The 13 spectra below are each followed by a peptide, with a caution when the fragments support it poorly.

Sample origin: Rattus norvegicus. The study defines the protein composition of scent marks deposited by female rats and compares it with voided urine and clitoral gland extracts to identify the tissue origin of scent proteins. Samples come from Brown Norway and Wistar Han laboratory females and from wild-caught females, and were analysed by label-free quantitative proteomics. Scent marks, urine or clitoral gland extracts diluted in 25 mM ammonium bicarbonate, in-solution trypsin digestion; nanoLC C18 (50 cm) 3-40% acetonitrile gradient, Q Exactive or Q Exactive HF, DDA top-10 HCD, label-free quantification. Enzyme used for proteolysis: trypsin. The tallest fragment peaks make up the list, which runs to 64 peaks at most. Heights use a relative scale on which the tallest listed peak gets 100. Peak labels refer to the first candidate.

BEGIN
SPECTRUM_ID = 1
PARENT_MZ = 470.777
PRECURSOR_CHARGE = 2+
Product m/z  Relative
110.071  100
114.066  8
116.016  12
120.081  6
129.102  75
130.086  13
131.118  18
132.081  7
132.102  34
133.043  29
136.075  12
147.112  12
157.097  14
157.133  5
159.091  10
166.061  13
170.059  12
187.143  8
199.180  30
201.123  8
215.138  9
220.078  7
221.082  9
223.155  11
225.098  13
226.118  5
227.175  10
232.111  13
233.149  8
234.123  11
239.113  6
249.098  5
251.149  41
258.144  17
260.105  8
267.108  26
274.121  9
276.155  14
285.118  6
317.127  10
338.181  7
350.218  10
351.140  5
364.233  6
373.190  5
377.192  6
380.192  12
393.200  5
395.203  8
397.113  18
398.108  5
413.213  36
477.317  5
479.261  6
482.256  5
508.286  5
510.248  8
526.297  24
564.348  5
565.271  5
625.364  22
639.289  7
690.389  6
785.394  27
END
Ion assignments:
110.07: imm. H
132.10: y1
199.18: a2
227.18: b2
215.14: y2-H2O
233.15: y2
395.20: int. IHSG
338.18: int. IHS
364.23: int. LIH
690.39: b7-H2O
477.32: b4
564.35: b5
Likeliest peptide: LLIHSGSTL
Estimated confidence: leaning, 75%
Competing matches: something unlisted [doubtful, 25%]

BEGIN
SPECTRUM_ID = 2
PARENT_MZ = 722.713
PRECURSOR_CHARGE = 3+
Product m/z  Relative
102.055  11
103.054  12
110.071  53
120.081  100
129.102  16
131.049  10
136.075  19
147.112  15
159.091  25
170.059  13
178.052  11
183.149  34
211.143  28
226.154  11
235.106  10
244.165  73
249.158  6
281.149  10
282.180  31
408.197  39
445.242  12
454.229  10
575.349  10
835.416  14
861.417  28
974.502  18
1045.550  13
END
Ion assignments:
120.08: imm. F
244.17: y2
110.07: imm. H
408.20: b3
183.15: int. PL-CO
282.18: int. PLA
211.14: int. PL
861.42: b7
136.08: imm. Y
974.50: b8
129.10: y1-H2O
147.11: y1
835.42: y7
1045.55: y9
445.24: int. PLAY
226.15: y2-H2O
102.06: imm. E
454.23: int. PLNE
235.11: int. AY
Likeliest peptide: [+43.0058]-NLHPLNELFPLAYIEDPK
Estimated confidence: doubtful, 35%
Competing matches: something unlisted [leaning, 65%]

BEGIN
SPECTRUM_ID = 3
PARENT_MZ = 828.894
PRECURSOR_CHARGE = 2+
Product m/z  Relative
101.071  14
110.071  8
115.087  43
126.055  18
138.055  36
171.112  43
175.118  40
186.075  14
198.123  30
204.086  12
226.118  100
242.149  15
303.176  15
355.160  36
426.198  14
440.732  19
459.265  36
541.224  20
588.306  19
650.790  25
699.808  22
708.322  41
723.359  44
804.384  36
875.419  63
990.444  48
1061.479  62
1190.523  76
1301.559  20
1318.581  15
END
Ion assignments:
226.12: int. PQ
1190.52: y11
875.42: y8
1061.48: y10
990.44: y9
171.11: b2
708.32: y13++
175.12: y1
804.38: y7
355.16: int. PQE
459.27: y4
198.12: int. PQ-CO
650.79: y12-H2O++
699.81: y13-NH3++
1301.56: y12-NH3
541.22: int. PQEAD
588.31: y5
303.18: y2
242.15: b3
1318.58: y12
426.20: int. APQE
101.07: imm. Q
Likeliest peptide: LGAPQEADASEEGVQR
Estimated confidence: confident, 99%
Competing matches: none in contention

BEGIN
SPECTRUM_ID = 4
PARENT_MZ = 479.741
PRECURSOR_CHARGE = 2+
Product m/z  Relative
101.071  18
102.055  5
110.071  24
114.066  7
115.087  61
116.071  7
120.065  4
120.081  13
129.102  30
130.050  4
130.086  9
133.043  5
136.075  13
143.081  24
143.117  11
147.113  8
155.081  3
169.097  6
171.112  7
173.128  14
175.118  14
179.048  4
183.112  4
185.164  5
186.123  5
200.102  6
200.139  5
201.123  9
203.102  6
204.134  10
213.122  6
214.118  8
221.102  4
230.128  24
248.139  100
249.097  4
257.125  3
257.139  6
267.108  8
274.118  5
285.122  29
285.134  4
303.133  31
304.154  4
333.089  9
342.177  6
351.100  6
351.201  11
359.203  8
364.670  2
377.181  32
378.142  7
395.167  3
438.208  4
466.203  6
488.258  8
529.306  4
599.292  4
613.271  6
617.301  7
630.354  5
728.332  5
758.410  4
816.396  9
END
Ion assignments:
115.09: a1
129.10: y1-H2O
143.08: b1
110.07: imm. H
101.07: imm. Q
120.08: imm. F
351.20: y3
204.13: y2
816.40: y7
130.09: y1-NH3
147.11: y1
488.26: y4
214.12: b2
617.30: y5
466.20: int. AQEH
342.18: b3
102.06: imm. E
728.33: y6-NH3
186.12: a2
599.29: y5-H2O
395.17: int. QEH
364.67: y6-NH3++
Likeliest peptide: [+43.0058]-VAQEHFGK
Estimated confidence: fairly confident, 90%
Competing matches: none in contention

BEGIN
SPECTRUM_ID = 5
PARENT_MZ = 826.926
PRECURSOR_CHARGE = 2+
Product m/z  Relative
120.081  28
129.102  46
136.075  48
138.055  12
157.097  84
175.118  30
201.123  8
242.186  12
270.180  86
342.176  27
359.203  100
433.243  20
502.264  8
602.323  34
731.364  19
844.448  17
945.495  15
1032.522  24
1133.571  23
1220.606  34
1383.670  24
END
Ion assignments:
359.20: y3
270.18: b2
157.10: b1
136.08: imm. Y
129.10: a1
1220.61: y12
602.32: y6
175.12: y1
342.18: y3-NH3
1383.67: y13
1032.52: y10
1133.57: y11
433.24: b3
731.36: y7
844.45: y8
945.50: y9
242.19: a2
502.26: b4-H2O
Likeliest peptide: [+43.0058]-LIYSTSTLESGVPSR
Estimated confidence: fairly confident, 85%
Competing matches: something unlisted [doubtful, 15%]

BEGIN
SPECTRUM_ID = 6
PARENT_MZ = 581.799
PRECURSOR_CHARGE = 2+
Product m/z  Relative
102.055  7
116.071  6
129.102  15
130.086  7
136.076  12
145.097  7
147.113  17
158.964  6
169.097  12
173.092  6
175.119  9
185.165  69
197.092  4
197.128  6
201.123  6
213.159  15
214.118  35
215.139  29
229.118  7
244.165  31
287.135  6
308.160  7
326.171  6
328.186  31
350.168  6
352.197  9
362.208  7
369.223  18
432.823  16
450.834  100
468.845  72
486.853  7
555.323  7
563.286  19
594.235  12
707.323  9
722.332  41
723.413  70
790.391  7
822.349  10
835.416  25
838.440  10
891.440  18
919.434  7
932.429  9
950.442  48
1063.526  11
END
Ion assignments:
185.17: a2
950.44: y8
722.33: y6
328.19: b3
244.17: y2
835.42: y7
891.44: a8
147.11: y1
129.10: y1-H2O
213.16: b2
1063.53: y9
932.43: y8-H2O
919.43: b8
102.06: imm. E
790.39: b7
130.09: y1-NH3
326.17: int. DLP
Likeliest peptide: VIDLPTEEPK with a sodium ion in place of a proton (+21.982 Da) (unlocalised)
Estimated confidence: fairly confident, 90%
Competing matches: none in contention

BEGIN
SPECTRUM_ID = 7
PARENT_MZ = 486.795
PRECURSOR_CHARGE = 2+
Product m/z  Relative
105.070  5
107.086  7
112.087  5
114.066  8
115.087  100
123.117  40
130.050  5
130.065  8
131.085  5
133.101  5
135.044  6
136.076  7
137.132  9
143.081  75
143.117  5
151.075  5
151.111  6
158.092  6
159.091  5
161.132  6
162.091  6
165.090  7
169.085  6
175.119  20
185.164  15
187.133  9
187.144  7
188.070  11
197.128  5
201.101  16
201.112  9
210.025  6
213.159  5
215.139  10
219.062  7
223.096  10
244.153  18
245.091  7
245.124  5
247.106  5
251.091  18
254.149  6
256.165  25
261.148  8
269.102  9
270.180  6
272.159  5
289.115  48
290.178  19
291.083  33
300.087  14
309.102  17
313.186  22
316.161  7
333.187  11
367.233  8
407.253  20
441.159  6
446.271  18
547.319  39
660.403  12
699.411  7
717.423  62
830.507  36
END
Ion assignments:
115.09: a1
143.08: b1
717.42: y7
547.32: y5
830.51: y8
256.17: b2
313.19: b3
175.12: y1
446.27: y4
660.40: y6
333.19: y3
215.14: int. LT
316.16: y3-NH3
187.14: int. LT-CO
699.41: y7-H2O
158.09: y1-NH3
254.15: int. GLT-H2O
112.09: imm. R-NH3
245.12: y2-NH3
272.16: int. GLT
197.13: int. LT-H2O
Likeliest peptide: [+43.0058]-VLGLTLASR
Estimated confidence: fairly confident, 85%
Competing matches: something unlisted [doubtful, 15%]

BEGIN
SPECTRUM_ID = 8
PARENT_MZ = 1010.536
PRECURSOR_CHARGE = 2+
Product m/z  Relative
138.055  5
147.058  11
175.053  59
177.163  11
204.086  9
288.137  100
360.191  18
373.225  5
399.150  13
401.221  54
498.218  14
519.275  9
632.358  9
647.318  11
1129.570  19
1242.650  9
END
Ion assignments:
288.14: b2
175.05: b1
401.22: b3
1129.57: y11
498.22: int. PDGEV
399.15: int. PDGE
147.06: a1
647.32: b5-H2O
519.28: y5
1242.65: y12
632.36: y6
373.23: a3
Likeliest peptide: [+43.0058]-MLIYTILPDGEVIADSVK
Estimated confidence: tentative, 40%
Competing matches: something unlisted [tentative, 60%]

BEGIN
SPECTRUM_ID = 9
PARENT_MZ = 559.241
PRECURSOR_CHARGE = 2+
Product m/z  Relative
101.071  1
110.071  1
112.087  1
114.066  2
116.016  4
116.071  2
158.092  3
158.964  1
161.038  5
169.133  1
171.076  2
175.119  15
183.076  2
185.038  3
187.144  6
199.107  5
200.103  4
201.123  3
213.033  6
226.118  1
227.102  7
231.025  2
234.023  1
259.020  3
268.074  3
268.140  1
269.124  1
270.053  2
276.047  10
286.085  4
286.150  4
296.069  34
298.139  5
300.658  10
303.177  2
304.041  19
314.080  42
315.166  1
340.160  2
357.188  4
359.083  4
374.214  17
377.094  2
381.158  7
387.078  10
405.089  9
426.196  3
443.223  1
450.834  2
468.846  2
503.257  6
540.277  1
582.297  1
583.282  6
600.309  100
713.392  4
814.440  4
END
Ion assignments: no ion series assigned
Likeliest peptide: unassigned

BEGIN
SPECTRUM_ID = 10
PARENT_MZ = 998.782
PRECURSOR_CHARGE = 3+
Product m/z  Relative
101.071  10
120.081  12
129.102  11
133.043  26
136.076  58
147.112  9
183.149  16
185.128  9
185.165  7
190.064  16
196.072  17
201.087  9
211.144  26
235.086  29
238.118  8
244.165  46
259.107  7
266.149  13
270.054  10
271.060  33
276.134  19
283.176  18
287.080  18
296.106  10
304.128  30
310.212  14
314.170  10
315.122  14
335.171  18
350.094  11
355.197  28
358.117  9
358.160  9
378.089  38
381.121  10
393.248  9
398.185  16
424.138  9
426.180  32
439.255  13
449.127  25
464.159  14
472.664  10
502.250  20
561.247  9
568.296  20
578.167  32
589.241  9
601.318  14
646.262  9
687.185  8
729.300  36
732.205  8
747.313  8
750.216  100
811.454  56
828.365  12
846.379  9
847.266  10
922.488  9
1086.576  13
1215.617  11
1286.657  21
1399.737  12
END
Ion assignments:
750.22: b6
136.08: imm. Y
811.45: y7
244.17: y2
378.09: b2
426.18: int. PPAC[+57.0215]
578.17: b4
355.20: y3-H2O
133.04: imm. C(cam)
211.14: int. PL
449.13: b3
1286.66: y11
568.30: int. PLVEE
502.25: y4
276.13: int. FQ
190.06: a1
183.15: int. PL-CO
310.21: int. PLV
601.32: y5
439.26: int. PLVE
1086.58: y9
266.15: int. PPA
120.08: imm. F
1399.74: y12
129.10: y1-H2O
350.09: a2
1215.62: y10
381.12: int. C[+57.0215]YG
101.07: imm. Q
847.27: b7
314.17: int. LAE
147.11: y1
201.09: int. AE
922.49: y8-NH3
185.13: int. LA
646.26: int. PPAC[+57.0215]YG
589.24: int. PPAC[+57.0215]Y
358.16: int. VEE
732.21: b6-H2O
Likeliest peptide: [+57.0215]-C[+57.0215]C[+57.0215]AEGDPPAC[+57.0215]YGTVLAEFQPLVEEPK
Estimated confidence: fairly confident, 90%
Competing matches: none in contention

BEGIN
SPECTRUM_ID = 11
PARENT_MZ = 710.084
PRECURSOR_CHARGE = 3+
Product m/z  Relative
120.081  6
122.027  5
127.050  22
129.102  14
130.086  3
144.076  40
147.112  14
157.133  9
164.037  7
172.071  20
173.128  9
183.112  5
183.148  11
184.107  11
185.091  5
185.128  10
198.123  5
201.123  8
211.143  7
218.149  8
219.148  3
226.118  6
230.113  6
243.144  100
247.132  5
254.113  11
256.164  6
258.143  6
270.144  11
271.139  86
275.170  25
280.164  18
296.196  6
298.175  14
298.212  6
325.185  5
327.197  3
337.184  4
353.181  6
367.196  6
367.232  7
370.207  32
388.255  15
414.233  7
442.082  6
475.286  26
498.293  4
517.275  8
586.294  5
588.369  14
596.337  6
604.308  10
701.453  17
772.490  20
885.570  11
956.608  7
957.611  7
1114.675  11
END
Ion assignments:
243.14: a2
271.14: b2
144.08: a1
370.21: b3
475.29: y5
275.17: y3
772.49: y8
172.07: b1
280.16: int. SPL-H2O
701.45: y7
388.26: y4
298.18: int. SPL
588.37: y6
147.11: y1
129.10: y1-H2O
885.57: y9
254.11: b2-NH3
183.15: int. PL-CO
1114.68: y12
185.13: int. AL
604.31: b5
157.13: int. AL-CO
517.28: b4
201.12: y2-NH3
218.15: y2
957.61: y10 iso1
211.14: int. PL
956.61: y10
258.14: y3-NH3
298.21: int. LAI
120.08: imm. F
256.16: int. AAL
230.11: int. SAA
353.18: b3-NH3
185.09: int. SP
586.29: b5-H2O
498.29: int. PLSIS
130.09: y1-NH3
Likeliest peptide: [+57.0215]-NVVFSPLSISAALAILSLGAK
Estimated confidence: fairly confident, 85%
Competing matches: something unlisted [doubtful, 15%]

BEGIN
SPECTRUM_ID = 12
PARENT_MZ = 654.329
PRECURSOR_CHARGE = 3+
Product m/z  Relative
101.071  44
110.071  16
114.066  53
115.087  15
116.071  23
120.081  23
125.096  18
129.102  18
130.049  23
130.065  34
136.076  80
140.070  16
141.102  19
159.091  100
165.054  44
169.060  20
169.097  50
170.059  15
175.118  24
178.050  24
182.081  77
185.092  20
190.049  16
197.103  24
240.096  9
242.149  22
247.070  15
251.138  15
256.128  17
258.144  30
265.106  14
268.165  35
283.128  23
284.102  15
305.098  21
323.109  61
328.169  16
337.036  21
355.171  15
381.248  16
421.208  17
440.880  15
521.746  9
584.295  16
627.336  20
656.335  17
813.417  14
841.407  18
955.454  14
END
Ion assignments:
159.09: imm. W
136.08: imm. Y
182.08: y1
101.07: imm. Q
268.17: int. PAV
197.10: b2-NH3
283.13: y2
841.41: b7
421.21: b7++
256.13: int. SPA
584.30: b5
381.25: int. PAVL
328.17: b6++
813.42: a7
955.45: b8
521.75: b9++
Likeliest peptide: GRPC[+57.0215]LAWNSPAVLQQTY
Estimated confidence: fairly confident, 90%
Competing matches: none in contention

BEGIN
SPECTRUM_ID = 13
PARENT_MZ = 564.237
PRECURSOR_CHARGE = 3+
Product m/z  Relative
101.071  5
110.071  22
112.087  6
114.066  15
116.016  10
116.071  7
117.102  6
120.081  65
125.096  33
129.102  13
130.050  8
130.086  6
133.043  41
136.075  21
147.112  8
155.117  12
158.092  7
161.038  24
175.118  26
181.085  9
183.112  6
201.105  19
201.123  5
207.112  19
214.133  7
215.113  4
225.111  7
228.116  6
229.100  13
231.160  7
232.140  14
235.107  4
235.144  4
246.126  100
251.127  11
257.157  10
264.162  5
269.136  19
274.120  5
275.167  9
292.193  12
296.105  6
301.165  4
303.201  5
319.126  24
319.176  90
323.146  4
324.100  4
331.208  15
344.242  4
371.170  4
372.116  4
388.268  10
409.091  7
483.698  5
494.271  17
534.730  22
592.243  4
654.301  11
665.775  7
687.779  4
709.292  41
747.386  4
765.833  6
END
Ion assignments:
246.13: a2
120.08: imm. F
133.04: a1
709.29: y12++
175.12: y1
136.08: imm. Y
207.11: int. SF-CO
494.27: y4
331.21: y3
232.14: y2
654.30: y5
665.78: y11++
158.09: y1-NH3
112.09: imm. R-NH3
183.11: int. IS-H2O
765.83: y13++
296.11: int. C[+57.0215]Y-CO
274.12: b2
201.12: int. IS
592.24: y10++
235.11: int. SF
215.11: y2-NH3
372.12: int. SFD[+21.9819]
324.10: int. C[+57.0215]Y
Likeliest peptide: C[+57.0215]ISFDSTGFC[+57.0215]YVGR and a sodium ion in place of a proton (+21.982 Da), position not fixed by the fragments
Estimated confidence: fairly confident, 90%
Competing matches: none in contention